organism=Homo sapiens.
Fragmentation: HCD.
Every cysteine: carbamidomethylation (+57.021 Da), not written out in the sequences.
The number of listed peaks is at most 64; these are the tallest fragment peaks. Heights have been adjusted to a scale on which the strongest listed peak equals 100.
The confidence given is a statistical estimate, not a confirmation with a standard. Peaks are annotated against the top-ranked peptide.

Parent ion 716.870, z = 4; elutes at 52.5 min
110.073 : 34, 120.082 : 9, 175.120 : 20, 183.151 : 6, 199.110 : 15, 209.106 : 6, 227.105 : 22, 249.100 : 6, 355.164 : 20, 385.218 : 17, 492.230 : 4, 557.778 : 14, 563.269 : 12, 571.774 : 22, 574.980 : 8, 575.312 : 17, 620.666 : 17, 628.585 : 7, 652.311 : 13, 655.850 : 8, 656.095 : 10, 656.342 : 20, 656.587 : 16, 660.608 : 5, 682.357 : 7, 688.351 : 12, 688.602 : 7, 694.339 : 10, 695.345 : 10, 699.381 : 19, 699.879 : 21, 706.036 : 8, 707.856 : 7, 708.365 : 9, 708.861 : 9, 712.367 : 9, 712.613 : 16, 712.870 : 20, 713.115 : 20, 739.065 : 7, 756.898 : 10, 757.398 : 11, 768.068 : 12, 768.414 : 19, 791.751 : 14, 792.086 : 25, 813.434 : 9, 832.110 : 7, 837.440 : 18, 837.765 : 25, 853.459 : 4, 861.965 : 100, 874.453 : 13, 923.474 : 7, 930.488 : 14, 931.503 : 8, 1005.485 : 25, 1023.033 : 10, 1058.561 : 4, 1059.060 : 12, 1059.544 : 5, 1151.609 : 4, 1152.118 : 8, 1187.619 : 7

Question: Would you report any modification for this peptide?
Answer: The answer is no.

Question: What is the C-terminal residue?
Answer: Arginine (R).

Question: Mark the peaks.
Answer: y(1) +R 175.120, y(6)^2 385.218, y(11)^2 699.381, y(12)^2 +D 756.898, y(13)^2 +L 813.434, y(14)^2 +P 861.965, y(14)^3 574.980, y(15)^2 +H 930.488, y(15)^3 620.666, y(17)^2 +GQ 1023.033, y(17)^3 682.357, y(18)^2 +A 1058.561, y(18)^3 706.036, y(19)^3 +V 739.065, y(20)^2 +S 1151.609, y(20)^3 768.068, y(21)^3 +A 791.751, y(22)^3 +H 837.440, b(2) +PE 227.105, b(3) +Q 355.164, b(4) +H 492.230, b(5) +A 563.269, b(10) 1005.485, b(11)^2 +H 571.774, y(14)-NH3^2 853.459, a(2) 199.110, parent-H2O^4 712.367, parent-NH3^4 712.613, int(HA) 209.106, Imm-H 110.073, Imm-F 120.082, y(11)^2 iso1 699.879, parent-NH3^4 iso1 712.870, parent-NH3^4 iso2 713.115, y(12)^2 iso1 757.398, y(21)^3 iso1 792.086, y(20)^2 iso1 1152.118

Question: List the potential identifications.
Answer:
#1 PEQHASVAGQHPLDWLLTDRGPFHR (99%)

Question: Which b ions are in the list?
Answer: b2, b3, b4, b5, b10 and b11.